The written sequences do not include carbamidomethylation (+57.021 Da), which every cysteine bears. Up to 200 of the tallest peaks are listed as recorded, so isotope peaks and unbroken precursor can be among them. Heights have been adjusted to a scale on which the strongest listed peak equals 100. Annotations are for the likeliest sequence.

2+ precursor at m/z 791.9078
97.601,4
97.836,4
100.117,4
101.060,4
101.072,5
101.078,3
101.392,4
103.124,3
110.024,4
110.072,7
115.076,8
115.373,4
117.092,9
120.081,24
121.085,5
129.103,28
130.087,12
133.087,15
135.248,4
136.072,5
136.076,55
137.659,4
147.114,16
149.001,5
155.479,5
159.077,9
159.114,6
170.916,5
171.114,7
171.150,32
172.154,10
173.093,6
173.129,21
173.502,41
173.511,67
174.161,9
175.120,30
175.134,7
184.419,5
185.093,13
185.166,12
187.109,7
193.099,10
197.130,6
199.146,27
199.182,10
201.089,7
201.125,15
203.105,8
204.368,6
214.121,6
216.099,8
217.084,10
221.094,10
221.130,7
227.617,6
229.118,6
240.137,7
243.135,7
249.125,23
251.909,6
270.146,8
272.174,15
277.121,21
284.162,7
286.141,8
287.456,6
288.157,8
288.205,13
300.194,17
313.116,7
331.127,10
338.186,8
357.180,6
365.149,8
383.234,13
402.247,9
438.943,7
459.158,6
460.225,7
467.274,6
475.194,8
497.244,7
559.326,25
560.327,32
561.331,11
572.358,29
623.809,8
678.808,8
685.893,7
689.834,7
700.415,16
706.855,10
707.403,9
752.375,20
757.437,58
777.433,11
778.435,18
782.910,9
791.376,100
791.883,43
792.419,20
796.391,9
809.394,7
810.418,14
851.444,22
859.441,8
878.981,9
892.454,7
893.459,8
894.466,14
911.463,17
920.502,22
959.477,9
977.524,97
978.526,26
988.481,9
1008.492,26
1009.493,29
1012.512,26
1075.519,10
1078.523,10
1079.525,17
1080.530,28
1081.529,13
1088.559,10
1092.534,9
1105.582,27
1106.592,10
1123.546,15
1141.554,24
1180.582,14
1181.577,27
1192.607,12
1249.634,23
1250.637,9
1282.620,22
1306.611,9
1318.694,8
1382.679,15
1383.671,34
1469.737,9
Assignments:
175.120  y(1) +R
288.205  y(2) +L
402.247  y(3) +N
572.358  y(5) +GL
700.415  y(6) +Q
757.437  y(7) +G
920.502  y(8) +Y
977.524  y(9) +G
1105.582  y(10) +Q
1192.607  y(11) +S
1249.634  y(12) +G
706.855  y(13)++ +Y
1469.737  y(14) +G
171.114  b(2) +IG
1181.577  b(12)
1088.559  y(10)-NH3
460.225  b(5)-H2O
782.910  p-H2O++
365.149  int(GYGS)
101.072  imm(Q)
136.076  imm(Y)
978.526  y(9) isotope
1106.592  y(10) isotope
1250.637  y(12) isotope
Plausible peptides:
1. IGYGSQGYGQGLNLR (prob. 99%)
Mods: none
Chemical formula: C69H107N21O22
Mass error: +7.0 ppm
Explained intensity: 25%
Backbone bonds with an ion: 13 of 14
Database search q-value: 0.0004
Species: Saccharomyces cerevisiae
Measured neutral mass: 1581.801 Da
Specificity: one end was not made by the enzyme

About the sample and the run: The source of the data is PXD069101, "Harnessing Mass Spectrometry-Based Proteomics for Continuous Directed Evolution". Taxon: Saccharomyces cerevisiae. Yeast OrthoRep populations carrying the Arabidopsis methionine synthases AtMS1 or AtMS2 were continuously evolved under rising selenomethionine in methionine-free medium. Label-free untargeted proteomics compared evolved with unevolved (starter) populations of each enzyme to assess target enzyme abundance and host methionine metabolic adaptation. Enzymatic digestion was performed using trypsin. Fragmentation = HCD.